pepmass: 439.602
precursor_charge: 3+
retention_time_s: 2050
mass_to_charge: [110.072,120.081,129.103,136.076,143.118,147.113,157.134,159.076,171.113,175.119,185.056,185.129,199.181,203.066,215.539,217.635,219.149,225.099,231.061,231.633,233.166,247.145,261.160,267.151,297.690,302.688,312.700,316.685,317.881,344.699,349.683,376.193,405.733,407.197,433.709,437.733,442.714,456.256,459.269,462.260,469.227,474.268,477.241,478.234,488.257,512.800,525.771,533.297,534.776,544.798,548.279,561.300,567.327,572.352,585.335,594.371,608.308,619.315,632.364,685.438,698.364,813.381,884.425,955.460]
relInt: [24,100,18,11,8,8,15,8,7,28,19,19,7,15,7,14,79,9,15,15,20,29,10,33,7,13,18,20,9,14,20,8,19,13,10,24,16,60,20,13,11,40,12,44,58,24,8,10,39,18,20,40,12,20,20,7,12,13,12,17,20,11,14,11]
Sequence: ARPHAVIINIGR (99%)
Modified residues: none
Calculated mass: 1315.7837 Da
Matched intensity: 16%
Cleavages seen: 6 of 11
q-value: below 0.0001
From protein: D-isomer specific 2-hydroxyacid dehydrogenase (Esi_0168_0057, D8LGJ7)
Organism: Ectocarpus siliculosus
Precursor neutral mass: 1315.784 Da
Residues whose order the peaks leave open: A1-H4, N9-G11
Explained peaks:
imm(H) 110.072
y1 175.119
b4++ 231.633
b5++ 267.151
b6++ 316.685
y4 459.269
b4 462.260
b5 533.297
y5 572.352
b6 632.364
y6 685.438
Further peaks fit a co-eluting peptide: VFLAADHSPTTR (3+, m/z 438.90): b2 247.145, y4 474.268, y5 561.300, y6 698.364, y8 884.425, y9 955.460

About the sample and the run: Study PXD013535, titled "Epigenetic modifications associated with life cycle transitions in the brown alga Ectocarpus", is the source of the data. The sample was obtained from Ectocarpus siliculosus. Sample details: strain: Ec32; material: histones from isolated nuclei; extract: acid-extracted histones, SDS-PAGE gel band, protease digest. Proteins were digested with trypsin. Fragmentation by HCD; spectra measured on Q Exactive HF-X.